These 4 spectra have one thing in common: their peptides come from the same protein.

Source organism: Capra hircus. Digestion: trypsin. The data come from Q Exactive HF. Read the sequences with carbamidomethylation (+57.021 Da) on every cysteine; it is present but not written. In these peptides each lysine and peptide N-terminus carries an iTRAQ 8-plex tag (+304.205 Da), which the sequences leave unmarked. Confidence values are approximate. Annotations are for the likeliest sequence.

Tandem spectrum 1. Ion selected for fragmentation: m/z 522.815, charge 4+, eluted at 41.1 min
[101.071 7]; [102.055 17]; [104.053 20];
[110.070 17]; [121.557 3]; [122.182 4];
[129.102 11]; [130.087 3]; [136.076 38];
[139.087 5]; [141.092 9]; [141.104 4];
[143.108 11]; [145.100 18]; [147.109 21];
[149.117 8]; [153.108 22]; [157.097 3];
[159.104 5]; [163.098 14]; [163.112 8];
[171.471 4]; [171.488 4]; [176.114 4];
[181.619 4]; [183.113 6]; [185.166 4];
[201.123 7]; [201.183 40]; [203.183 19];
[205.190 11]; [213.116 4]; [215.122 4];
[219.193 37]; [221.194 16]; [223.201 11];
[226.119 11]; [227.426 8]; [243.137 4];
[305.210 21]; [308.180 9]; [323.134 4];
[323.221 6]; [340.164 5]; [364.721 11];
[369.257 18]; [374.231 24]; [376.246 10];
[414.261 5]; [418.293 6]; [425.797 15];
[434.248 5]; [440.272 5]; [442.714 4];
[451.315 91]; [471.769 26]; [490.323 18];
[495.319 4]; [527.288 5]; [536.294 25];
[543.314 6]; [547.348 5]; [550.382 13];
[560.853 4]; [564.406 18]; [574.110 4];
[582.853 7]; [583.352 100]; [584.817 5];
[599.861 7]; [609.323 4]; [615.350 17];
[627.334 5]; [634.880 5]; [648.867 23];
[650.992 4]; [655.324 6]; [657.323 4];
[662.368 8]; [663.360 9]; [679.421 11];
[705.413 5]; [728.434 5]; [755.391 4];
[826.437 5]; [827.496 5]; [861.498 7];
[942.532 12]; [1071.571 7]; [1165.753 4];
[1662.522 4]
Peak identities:
451.315 y1
550.382 y2
679.421 y3
369.257 b1++
425.797 b2++
490.323 b3++
583.352 b5++
648.867 b6++
705.413 b7++
102.055 imm E
104.053 imm M
305.210 cleaved tag
First choice: KLEADMLEVK, 0.99

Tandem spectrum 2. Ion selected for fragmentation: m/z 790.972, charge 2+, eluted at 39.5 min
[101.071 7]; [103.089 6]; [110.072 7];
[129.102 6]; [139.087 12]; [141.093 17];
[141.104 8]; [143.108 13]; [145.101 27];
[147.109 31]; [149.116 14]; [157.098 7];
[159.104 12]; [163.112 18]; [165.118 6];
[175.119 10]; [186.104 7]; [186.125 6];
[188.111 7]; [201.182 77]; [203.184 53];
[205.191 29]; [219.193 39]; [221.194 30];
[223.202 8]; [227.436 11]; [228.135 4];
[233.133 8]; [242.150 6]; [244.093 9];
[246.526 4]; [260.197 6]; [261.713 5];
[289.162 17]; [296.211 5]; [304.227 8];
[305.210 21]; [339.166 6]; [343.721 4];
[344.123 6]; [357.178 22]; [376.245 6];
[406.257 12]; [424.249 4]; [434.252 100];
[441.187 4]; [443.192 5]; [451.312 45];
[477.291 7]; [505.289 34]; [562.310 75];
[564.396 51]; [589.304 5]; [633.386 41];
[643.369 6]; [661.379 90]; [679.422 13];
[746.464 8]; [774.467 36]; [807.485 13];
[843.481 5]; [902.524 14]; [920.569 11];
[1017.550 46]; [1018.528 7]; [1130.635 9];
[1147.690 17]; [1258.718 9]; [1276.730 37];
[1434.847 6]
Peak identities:
451.312 y1
564.396 y2
679.422 y3
807.485 y4
920.569 y5
1147.690 y8
434.252 b1
505.289 b2
562.310 b3
661.379 b4
774.467 b5
902.524 b6
1017.550 b7
1130.635 b8
643.369 b4-H2O
406.257 a1
477.291 a2
633.386 a4
746.464 a5
129.102 int GV-CO
157.098 int GV
242.150 int IQ
244.093 int QD
101.071 imm Q
305.210 cleaved tag
First choice: EAGVIQDLK, 0.99

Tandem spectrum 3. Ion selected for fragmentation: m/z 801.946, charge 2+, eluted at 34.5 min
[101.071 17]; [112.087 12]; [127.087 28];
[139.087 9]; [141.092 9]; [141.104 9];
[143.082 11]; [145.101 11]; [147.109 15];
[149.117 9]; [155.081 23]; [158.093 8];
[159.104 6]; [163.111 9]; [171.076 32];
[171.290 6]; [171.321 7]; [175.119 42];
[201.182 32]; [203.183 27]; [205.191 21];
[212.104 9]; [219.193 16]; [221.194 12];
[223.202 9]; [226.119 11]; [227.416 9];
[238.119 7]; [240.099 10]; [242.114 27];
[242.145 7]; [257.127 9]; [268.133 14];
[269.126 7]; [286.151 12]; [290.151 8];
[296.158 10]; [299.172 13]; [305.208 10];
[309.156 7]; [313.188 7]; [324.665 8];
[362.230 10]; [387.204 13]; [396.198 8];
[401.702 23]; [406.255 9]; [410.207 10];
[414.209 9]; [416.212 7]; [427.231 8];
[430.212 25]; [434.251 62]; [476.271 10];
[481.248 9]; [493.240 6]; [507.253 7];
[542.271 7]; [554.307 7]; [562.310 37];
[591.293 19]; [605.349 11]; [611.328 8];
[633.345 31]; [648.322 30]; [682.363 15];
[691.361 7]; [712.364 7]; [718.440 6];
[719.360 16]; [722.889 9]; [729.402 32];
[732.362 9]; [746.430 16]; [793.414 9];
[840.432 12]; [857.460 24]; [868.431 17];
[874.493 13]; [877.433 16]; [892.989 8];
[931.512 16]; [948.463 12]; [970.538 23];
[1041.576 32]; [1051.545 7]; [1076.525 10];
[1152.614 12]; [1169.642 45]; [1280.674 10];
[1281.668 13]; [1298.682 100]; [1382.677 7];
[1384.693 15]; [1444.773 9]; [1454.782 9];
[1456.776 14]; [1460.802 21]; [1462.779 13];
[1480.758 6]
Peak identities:
175.119 y1
729.402 y6
857.460 y7
970.538 y8
1041.576 y9
1169.642 y10
434.251 b1
562.310 b2
633.345 b3
746.430 b4
874.493 b5
931.512 b6
158.093 y1-NH3
286.151 y2-NH3
414.209 y3-NH3
542.271 y4-NH3
712.364 y6-NH3
840.432 y7-NH3
1152.614 y10-NH3
406.255 a1
605.349 a3
718.440 a4
299.172 int LQG
313.188 int QAL
427.231 int QGLQ
101.071 imm Q
112.087 imm R-NH3
First choice: EQALQGLQQQR, 0.99

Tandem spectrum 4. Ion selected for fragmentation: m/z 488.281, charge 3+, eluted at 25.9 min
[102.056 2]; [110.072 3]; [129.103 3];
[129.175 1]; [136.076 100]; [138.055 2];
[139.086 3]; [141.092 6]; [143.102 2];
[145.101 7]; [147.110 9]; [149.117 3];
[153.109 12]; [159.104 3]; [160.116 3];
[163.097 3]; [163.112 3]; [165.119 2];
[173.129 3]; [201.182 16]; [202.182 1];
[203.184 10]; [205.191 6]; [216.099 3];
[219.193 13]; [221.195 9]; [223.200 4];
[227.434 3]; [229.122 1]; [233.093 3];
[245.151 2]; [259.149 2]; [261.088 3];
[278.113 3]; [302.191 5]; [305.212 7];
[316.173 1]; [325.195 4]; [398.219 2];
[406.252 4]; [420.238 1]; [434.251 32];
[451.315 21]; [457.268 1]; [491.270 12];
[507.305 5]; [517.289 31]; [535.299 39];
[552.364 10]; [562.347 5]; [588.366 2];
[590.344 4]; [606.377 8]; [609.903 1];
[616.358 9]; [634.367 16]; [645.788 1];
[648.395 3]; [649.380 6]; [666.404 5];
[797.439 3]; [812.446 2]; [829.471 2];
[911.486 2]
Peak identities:
451.315 y1
552.364 y2
666.404 y3
829.471 y4
434.251 b1
535.299 b2
634.367 b3
797.439 b4
911.486 b5
648.395 y3-H2O
649.380 y3-NH3
325.195 y3-NH3++
812.446 y4-NH3
517.289 b2-H2O
616.358 b3-H2O
406.252 a1
507.305 a2
606.377 a3
278.113 int YN
102.056 imm E
136.076 imm Y
305.212 cleaved tag
First choice: ETVYNTK, 0.99

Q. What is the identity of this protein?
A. Early endosome antigen 1 (EEA1, A0A452FJ03).

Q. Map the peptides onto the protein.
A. EAGVIQDLK (244-252), KLEADMLEVK (775-784), EQALQGLQQQR (788-798), ETVYNTK (820-826).

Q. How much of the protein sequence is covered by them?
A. Sequence coverage: 37/1452 residues, 3%.